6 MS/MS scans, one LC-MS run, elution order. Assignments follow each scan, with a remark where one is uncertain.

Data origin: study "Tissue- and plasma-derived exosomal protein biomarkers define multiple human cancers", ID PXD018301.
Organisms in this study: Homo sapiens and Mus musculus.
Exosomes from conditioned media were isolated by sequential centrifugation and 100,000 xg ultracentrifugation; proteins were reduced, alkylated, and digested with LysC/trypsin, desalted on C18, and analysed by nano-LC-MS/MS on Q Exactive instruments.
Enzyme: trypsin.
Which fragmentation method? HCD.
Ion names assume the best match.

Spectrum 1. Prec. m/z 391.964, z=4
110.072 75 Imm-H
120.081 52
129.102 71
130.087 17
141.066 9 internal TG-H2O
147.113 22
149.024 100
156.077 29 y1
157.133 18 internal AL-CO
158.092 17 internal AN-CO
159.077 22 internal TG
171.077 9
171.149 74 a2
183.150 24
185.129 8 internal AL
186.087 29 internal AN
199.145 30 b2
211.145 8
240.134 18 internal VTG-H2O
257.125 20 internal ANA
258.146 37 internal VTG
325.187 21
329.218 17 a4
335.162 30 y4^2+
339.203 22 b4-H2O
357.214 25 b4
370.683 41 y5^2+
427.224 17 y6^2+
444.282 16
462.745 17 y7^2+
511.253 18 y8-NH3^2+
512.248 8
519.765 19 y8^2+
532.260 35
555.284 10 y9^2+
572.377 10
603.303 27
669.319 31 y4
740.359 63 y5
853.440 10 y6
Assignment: VVTGVANALAH[+57.0215]RYH
Est. probability: 40%
Runners-up: VVTGVANALAHRYH[+57.0215] (25%); something unlisted (35%)
Localization is not certain.
Precursor neutral mass: 1563.827 Da

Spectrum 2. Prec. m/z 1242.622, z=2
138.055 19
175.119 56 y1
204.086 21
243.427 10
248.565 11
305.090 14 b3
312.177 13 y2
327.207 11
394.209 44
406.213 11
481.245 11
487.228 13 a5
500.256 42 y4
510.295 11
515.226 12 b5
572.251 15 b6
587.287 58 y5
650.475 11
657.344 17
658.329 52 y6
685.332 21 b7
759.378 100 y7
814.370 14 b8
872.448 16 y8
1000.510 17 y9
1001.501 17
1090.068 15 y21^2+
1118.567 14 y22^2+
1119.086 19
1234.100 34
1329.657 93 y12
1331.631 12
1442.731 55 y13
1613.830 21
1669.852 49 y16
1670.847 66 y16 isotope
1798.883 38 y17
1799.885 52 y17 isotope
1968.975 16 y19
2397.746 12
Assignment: C[+57.0215]SGPLGIEGGIISNQQITASSTHR isolated at M+1
Est. probability: 99%
Mods: carbamidomethylation on C1 | Molecular formula: C102H171N33O37S | Calculated mass: 2482.2234 Da | Share of listed intensity explained: 74% | Precursor neutral mass: 2483.229 Da (M+1 peak)

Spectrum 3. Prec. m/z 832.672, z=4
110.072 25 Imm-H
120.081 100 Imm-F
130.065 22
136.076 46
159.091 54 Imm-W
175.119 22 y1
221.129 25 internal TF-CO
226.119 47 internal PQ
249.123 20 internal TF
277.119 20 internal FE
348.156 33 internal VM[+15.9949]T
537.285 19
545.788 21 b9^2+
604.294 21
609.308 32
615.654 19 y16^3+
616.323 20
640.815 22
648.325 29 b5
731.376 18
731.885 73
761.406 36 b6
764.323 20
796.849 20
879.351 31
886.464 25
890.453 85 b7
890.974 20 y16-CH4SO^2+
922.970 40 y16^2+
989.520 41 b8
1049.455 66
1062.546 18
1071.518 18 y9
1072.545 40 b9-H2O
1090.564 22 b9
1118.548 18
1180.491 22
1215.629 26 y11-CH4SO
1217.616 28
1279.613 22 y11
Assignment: ARFSWIEVTFENPQVQIHASPEHVVM[+15.9949]TR isolated at M+3
Est. probability: 70%
Runners-up: ARFSWIEVTFEN[+0.9840]PQVQIHASPEHVVM[+15.9949]TR isolated at M+2 (10%); something unlisted (20%)
The 1 Da shift has two readings: isotope or deamidation.
Precursor neutral mass: 3326.659 Da (M+3 peak)

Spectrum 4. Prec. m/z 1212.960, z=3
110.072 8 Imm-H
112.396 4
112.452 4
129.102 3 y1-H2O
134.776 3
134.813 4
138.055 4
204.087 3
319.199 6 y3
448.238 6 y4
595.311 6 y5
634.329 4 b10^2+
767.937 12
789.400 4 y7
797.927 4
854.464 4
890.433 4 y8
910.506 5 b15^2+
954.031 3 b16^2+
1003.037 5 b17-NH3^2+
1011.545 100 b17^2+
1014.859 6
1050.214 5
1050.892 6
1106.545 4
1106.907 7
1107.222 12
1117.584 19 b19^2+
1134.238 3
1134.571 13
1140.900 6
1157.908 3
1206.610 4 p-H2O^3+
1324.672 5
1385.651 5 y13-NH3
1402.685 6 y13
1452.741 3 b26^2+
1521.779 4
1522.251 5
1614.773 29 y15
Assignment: LC[+57.0215]VDLRRPQELVNLLSDPDQGVEVTGHFETAK isolated at M+1
Est. probability: 90%
Mods: carbamidomethylation on C2 | Molecular formula: C157H255N45O52S | Calculated mass: 3634.8413 Da | Share of listed intensity explained: 65% | Precursor neutral mass: 3635.858 Da (M+1 peak)

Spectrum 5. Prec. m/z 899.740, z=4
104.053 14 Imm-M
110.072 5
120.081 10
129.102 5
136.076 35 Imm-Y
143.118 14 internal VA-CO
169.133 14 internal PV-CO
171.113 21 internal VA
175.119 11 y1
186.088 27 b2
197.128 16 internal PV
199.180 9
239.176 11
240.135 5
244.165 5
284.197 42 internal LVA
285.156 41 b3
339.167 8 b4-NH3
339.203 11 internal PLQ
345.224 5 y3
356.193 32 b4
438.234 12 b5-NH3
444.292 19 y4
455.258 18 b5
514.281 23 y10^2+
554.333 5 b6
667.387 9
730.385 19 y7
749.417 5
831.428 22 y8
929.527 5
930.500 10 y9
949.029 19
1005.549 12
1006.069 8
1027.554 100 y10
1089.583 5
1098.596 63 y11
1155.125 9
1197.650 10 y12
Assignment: ANVAVVSGAPLQGLVARPSSINYMVAPVTGNDVGIR isolated at M+3
Est. probability: 85%
Runners-up: something unlisted (15%)
Mods: none | Molecular formula: C157H262N46O48S | Calculated mass: 3591.9195 Da | Share of listed intensity explained: 83% | Precursor neutral mass: 3594.931 Da (M+3 peak)

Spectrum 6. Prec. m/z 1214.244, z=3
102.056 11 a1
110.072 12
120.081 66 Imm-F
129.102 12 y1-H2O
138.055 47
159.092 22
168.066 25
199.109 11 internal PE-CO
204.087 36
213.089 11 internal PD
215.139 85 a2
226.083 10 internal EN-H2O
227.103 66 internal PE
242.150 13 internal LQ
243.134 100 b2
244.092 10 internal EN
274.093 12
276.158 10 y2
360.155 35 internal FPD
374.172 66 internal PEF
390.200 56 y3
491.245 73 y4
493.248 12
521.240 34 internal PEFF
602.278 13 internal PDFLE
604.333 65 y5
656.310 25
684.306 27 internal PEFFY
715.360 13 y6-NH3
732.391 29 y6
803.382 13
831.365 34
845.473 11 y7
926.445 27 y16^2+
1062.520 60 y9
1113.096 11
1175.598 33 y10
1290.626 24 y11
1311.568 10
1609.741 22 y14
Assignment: ELIPEFFYFPDFLENQN[+0.9840]GFDLGC[+57.0215]LQLTNEK isolated at M+2
Est. probability: 85%
Runners-up: something unlisted (15%)
Mods: deamidation on N17 and carbamidomethylation on C23 | Molecular formula: C169H240N36O52S | Calculated mass: 3637.6963 Da | Share of listed intensity explained: 79% | Precursor neutral mass: 3639.710 Da (M+2 peak)